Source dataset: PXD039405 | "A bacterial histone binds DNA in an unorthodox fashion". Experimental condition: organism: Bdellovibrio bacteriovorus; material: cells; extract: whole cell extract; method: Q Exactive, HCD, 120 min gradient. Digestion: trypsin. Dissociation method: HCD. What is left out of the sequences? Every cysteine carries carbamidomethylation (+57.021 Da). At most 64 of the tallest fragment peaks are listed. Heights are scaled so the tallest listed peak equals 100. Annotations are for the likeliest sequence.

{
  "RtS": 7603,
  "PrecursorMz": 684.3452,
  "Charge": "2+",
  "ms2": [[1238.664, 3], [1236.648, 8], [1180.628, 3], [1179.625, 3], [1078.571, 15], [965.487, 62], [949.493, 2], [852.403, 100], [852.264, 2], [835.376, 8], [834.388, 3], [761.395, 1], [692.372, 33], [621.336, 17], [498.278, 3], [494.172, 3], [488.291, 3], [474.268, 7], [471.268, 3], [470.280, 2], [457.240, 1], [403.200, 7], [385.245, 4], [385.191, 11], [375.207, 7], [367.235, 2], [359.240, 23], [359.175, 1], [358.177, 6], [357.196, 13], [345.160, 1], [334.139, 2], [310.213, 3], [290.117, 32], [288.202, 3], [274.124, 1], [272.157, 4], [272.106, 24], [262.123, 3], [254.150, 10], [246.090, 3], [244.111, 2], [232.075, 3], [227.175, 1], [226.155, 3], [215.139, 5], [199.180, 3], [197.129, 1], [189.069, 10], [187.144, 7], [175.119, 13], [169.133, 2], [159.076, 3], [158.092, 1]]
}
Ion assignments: y1-NH3 158.09, internal GT 159.08, y1 175.12, internal TL-CO 187.14, b2 189.07, internal TL-H2O 197.13, internal LL-CO 199.18, internal TL 215.14, internal LL 227.18, internal CA 232.08, a3 262.12, b3-H2O 272.11, internal LC 274.12, y2 288.20, b3 290.12, internal AFD 334.14, internal LCA 345.16, y3 359.24, a4 375.21, b4-H2O 385.19, internal GTLL 385.25, b4 403.20, y4-NH3 457.24, y4 474.27, internal CAFD 494.17, b5-H2O 498.28, y5 621.34, y6 692.37, y7-H2O 834.39, y7-NH3 835.38, y7 852.40, y8 965.49, y9 1078.57, y10 1179.63, y10 M+1 1180.63, y11 1236.65
Shortlist: {"MGTLLCAFDAIR": "firm"}
PTMs: only the fixed ones | Monoisotopic mass: 1366.6737 Da | Error: +1.5 ppm | Intensity explained: 87% | Bond coverage: 11 of 11 | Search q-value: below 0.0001